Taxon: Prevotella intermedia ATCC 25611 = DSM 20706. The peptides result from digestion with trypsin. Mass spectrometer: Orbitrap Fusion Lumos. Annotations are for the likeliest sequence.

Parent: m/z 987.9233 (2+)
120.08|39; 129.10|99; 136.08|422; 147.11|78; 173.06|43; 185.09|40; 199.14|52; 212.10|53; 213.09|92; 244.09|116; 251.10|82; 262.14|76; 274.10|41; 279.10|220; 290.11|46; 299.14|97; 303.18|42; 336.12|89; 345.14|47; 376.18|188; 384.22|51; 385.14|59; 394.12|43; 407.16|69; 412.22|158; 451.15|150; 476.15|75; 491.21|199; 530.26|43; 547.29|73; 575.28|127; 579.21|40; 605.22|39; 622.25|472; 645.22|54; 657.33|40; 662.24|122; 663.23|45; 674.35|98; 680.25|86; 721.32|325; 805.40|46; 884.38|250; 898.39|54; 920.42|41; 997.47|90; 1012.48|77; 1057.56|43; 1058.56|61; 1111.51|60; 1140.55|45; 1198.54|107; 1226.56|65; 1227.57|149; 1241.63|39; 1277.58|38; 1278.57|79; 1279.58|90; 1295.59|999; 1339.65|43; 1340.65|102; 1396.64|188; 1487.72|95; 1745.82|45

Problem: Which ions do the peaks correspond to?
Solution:
m/z 147.11: y1 +K
m/z 262.14: y2 +D
m/z 376.18: y3 +N
m/z 491.21: y4 +D
m/z 622.25: y5 +M
m/z 721.32: y6 +V
m/z 884.38: y7 +Y
m/z 997.47: y8 +L
m/z 1111.51: y9 +N
m/z 1198.54: y10 +S
m/z 1295.59: y11 +P
m/z 1396.64: y12 +T
m/z 173.06: b2 +GD
m/z 336.12: b3 +Y
m/z 451.15: b4 +D
m/z 579.21: b5 +Q
m/z 680.25: b6 +T
m/z 129.10: y1-H2O
m/z 605.22: y5-NH3
m/z 1277.58: y11-H2O
m/z 1278.57: y11-NH3
m/z 662.24: b6-H2O
m/z 663.23: b6-NH3
m/z 185.09: int. PS
m/z 244.09: int. DQ
m/z 251.10: int. DY-CO
m/z 279.10: int. DY
m/z 299.14: int. PSN
m/z 345.14: int. DQT
m/z 394.12: int. DYD
m/z 407.16: int. YDQ
m/z 412.22: int. PSNL
m/z 476.15: int. MDND
m/z 575.28: int. PSNLY
m/z 674.35: int. PSNLYV
m/z 136.08: immonium Y
m/z 1279.58: y11-NH3 M+1

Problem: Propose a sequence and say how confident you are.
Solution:
1) GDYDQTPSNLYVMDNDK [0.99]

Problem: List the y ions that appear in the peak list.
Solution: y1, y2, y3, y4, y5, y6, y7, y8, y9, y10, y11 and y12.

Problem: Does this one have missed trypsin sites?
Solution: Count: 0.

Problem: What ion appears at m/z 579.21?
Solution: m/z 579.21 = b5; the first 5 residues (GDYDQ), charge 1+.